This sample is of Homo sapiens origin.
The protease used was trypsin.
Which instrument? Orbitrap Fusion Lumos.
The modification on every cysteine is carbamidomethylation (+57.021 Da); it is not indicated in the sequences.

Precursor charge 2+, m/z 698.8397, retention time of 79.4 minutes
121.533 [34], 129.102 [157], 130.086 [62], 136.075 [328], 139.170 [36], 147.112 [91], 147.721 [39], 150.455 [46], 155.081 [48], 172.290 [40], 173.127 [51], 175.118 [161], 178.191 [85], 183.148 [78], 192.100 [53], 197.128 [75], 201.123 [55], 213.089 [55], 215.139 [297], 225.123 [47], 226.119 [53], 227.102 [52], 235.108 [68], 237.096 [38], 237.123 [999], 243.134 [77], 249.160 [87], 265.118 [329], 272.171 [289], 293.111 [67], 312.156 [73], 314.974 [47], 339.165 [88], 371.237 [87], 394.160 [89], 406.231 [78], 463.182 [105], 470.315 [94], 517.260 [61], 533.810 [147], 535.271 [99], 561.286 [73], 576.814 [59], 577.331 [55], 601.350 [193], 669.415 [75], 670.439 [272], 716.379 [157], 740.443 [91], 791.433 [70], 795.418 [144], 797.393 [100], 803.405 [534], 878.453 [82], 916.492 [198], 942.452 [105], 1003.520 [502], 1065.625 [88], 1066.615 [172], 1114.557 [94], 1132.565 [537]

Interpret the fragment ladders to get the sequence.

Precursor m/z 698.8397, charge 2+, neutral mass 1395.665 Da.

y ladder, starting at 19.018 for water plus a proton, read from the C-terminus:
y1 175.118: +156.100 = R
y2 272.171: +97.053 = P
y3 371.237: +99.066 = V
y5 601.350: +230.113 = maybe M + V; order not shown
y6 716.379: +115.029 = D
y7 803.405: +87.026 = S
y8 916.492: +113.087 = L/I
y9 1003.520: +87.028 = S
y10 1132.565: +129.045 = E
From the final y ion to the whole peptide (MH+): 264.11 = maybe T + Y; order not shown

From the N-terminus, the b series, with one proton (1.007) as its origin:
b2 265.118: +264.111 = maybe T + Y; order not shown
b3 394.160: +129.042 = E

That gives [264.111 Da]ESLSD[230.113 Da]VPR; these steps do not settle the rest. Any L could be I.

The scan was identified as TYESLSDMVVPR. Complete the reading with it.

264.111 = TY (calculated 264.111)
230.113 = MV (calculated 230.109)
The whole peptide comes to 1395.670 Da, against 1395.665 measured.

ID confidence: 0.99
Fragment ions: immonium Y = 136.075 | int(SL-CO) = 173.127 | y1 = 175.118 | int(VP) = 197.128 | int(SL) = 201.123 | a2 = 237.123 | b2 = 265.118 | y2 = 272.171 | int(YE) = 293.111 | y3 = 371.237 | b3 = 394.160 | b4-H2O = 463.182 | y5 = 601.350 | y6 = 716.379 | y7 = 803.405 | y8 = 916.492 | y9 = 1003.520 | y10-H2O = 1114.557 | y10 = 1132.565